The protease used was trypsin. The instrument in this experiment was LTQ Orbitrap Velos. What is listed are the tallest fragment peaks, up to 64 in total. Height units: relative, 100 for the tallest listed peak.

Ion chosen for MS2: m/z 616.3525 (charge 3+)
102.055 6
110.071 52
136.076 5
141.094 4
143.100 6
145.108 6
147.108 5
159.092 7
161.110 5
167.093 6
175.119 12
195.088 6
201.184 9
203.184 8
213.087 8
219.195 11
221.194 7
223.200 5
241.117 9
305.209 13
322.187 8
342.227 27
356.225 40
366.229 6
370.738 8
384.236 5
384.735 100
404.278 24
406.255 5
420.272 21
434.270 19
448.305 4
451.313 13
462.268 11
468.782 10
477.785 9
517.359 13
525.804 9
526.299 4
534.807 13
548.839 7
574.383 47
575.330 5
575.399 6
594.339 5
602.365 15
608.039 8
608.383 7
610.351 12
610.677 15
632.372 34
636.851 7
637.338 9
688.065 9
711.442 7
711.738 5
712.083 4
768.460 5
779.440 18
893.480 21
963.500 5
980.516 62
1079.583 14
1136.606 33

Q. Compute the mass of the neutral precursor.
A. From (m/z − 1.00728) × 3 we get 1846.036 Da.

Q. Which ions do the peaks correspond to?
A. 175.119 -> y1 +R | 462.268 -> y4 +SVT | 632.372 -> y6 +GL | 779.440 -> y7 +F | 893.480 -> y8 +N | 980.516 -> y9 +S | 1079.583 -> y10 +V | 1136.606 -> y11 +G | 637.338 -> y12 2+ +H | 404.278 -> b1 +(itraq8)-V | 517.359 -> b2 +L | 574.383 -> b3 +G | 711.442 -> b4 +H | 356.225 -> b4 2+ | 768.460 -> b5 +G | 384.735 -> b5 2+ | 434.270 -> b6 2+ +V | 477.785 -> b7 2+ +S | 534.807 -> b8 2+ +N | 636.851 -> b10 2+ +FG | 963.500 -> y9-NH3 | 468.782 -> b7-H2O 2+ | 525.804 -> b8-H2O 2+ | 526.299 -> b8-NH3 2+ | 610.351 -> precursor-H2O 3+ | 610.677 -> precursor-NH3 3+ | 167.093 -> int(GH-CO) | 195.088 -> int(GH) | 110.071 -> imm. H | 305.209 -> intact tag

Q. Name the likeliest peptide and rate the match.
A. {"(itraq8)-VLGHGVSNFGLSVTR": "near certain, 99%"}

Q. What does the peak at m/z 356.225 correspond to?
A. m/z 356.225 is due to b4 2+, that is, the first 4 residues (VLGH), charge 2+.

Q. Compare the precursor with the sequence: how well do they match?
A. The error is -0.6 ppm, given a calculated m/z of 616.3529.